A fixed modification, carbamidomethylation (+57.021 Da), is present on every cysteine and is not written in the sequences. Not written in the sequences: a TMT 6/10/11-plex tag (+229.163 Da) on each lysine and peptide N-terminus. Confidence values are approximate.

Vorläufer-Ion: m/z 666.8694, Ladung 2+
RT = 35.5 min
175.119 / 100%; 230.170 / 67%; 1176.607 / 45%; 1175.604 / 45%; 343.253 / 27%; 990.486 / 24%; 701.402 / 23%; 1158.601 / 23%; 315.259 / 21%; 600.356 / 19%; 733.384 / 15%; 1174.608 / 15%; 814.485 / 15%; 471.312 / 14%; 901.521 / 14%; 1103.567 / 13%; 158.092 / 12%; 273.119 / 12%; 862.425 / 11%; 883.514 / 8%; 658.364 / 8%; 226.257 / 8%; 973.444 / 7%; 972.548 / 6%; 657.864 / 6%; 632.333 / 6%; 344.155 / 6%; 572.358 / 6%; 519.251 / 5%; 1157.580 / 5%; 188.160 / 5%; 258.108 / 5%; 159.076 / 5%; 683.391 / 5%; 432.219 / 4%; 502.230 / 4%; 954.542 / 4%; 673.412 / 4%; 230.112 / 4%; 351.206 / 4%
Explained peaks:
175.119	y_1
432.219	y_4
519.251	y_5
632.333	y_6
733.384	y_7
862.425	y_8
990.486	y_9
343.253	b_1
471.312	b_2
600.356	b_3
701.402	b_4
814.485	b_5
901.521	b_6
972.548	b_7
158.092	y_1-17
273.119	y_2-17
344.155	y_3-17
502.230	y_5-17
683.391	b_4-18
883.514	b_6-18
954.542	b_7-18
315.259	a_1
572.358	a_3
657.864	parent-18^2
159.076	int SA
230.112	int SAA
258.108	int QE
230.170	whole tag
658.364	parent-18^2 13C
Call: LQETLSAADR
Probability: 0.99
Competing matches: none
Chemical formula: C53[13C]4H98N15[15N]O20
Intensity explained: 72%
Bond coverage: 8 of 9
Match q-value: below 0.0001
Protein match: DNA-dependent protein kinase catalytic subunit (PRKDC, P78527)
Location: 15-24
Organism: Homo sapiens
Neutral mass: 1331.724 Da
Residues whose order the peaks leave open: A8-D9

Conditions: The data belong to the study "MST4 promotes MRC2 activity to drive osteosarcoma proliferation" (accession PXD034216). Material from Homo sapiens was analysed. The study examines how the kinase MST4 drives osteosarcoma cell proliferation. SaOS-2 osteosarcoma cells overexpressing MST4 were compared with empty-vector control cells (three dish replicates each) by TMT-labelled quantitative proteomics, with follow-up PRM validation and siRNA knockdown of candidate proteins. Sample details: strain: SaOS-2; material: osteosarcoma cells; tmt mix: MST4 overexpression and empty vector control, three replicates each. enzyme=trypsin. Mass spectrometer: Orbitrap Fusion. Fragmentation method: HCD.